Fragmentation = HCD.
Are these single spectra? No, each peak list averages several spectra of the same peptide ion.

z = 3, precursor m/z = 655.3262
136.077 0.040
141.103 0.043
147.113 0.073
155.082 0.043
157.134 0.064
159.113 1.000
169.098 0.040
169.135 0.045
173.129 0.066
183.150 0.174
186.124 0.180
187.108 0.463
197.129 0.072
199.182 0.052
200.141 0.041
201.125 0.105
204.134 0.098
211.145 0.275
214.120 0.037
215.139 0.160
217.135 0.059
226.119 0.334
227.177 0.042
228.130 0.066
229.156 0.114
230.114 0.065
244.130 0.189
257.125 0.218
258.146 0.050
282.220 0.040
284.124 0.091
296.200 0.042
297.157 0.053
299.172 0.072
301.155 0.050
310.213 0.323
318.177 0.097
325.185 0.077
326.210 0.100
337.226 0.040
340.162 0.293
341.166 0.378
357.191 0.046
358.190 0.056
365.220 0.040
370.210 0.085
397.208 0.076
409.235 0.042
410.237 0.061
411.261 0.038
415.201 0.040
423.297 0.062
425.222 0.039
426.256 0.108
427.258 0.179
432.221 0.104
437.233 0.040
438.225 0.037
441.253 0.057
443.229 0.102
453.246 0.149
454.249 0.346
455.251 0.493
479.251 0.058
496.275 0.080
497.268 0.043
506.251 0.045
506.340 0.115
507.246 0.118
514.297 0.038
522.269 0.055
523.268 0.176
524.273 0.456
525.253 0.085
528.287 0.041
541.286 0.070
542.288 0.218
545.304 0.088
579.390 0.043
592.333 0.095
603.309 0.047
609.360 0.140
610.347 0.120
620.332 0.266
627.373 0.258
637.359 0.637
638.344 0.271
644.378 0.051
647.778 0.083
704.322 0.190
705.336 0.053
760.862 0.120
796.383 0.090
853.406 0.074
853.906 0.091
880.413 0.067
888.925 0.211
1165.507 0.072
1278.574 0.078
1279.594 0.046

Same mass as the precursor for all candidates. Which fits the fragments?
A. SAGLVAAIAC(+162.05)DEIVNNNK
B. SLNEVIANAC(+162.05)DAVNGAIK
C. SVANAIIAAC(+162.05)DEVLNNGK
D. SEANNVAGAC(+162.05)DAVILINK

C: SVANAIIAAC(+162.05)DEVLNNGK. b and y ions that find a matching peak: 1 for A, 3 for B, 10 for C and 1 for D.

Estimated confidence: 99%
Fragment annotation:
- y1, 147.113
- a2, 159.113
- b2-H2O, 169.098
- y2-H2O, 186.124
- b2, 187.108
- y2, 204.134
- ANA internal, 257.125
- b3, 258.146
- NAI internal, 299.172
- y3-NH3, 301.155
- y3, 318.177
- ANAI internal, 370.210
- y4-NH3, 415.201
- b5-H2O, 425.222
- y4, 432.221
- VLNN internal, 441.253
- b5, 443.229
- y5, 545.304
- y6, 644.378
- y15 2+, 853.906